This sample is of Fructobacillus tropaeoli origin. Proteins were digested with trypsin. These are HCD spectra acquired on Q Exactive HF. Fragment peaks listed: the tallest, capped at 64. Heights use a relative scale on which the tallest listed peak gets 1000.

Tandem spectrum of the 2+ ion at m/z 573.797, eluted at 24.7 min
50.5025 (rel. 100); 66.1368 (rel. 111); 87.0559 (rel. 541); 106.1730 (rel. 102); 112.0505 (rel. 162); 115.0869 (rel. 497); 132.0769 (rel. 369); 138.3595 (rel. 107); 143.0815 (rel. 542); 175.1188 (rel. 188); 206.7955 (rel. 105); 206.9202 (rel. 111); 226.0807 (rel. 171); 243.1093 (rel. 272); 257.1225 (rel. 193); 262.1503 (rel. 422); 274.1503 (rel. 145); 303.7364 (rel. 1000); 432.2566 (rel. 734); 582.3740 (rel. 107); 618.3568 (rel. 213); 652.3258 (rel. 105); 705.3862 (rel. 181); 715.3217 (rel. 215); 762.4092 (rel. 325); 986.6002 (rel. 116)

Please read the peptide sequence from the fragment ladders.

The neutral mass of the precursor (m/z 573.797, 2+) is 1145.579 Da.

y ladder, starting at 19.018 for water plus a proton, read from the C-terminus:
y1 175.1188: +156.1010 = R
y2 262.1503: +87.0315 = S
y4 432.2566: +170.1063 = a gap, perhaps A + V, or G + L/I
y6 618.3568: +186.1002 = a gap, perhaps S + V
y7 705.3862: +87.0294 = S
y8 762.4092: +57.0230 = G
Difference between MH+ and the last y ion: 384.18 = a gap (residues unknown)

b ions: N-terminus first, starting mass one proton (1.007):
b2 143.0815: +142.0742 = perhaps A + A
b3 257.1225: +114.0410 = N

Joining the ladders at b 257.1225 and y 762.4092: 128.06 = Q

Together the steps give [142.0742 Da]NQGS[186.1002 Da][170.1063 Da]SR, with each open stretch written as its mass.

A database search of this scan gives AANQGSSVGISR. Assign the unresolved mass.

AA accounts for the 142.0742 gap (calc. 142.074).
SV accounts for the 186.1002 gap (calc. 186.100).
GI accounts for the 170.1063 gap (calc. 170.106).
Peptide mass: 1145.579 Da (calculated).

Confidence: near certain, 99%
Explained peaks: y4 (432.2566), b2 (143.0815), imm N (87.0559), a2 (115.0869), y2 (262.1503), y8 (762.4092), internal NQ (243.1093), y6 (618.3568), b3 (257.1225), y1 (175.1188), y7 (705.3862)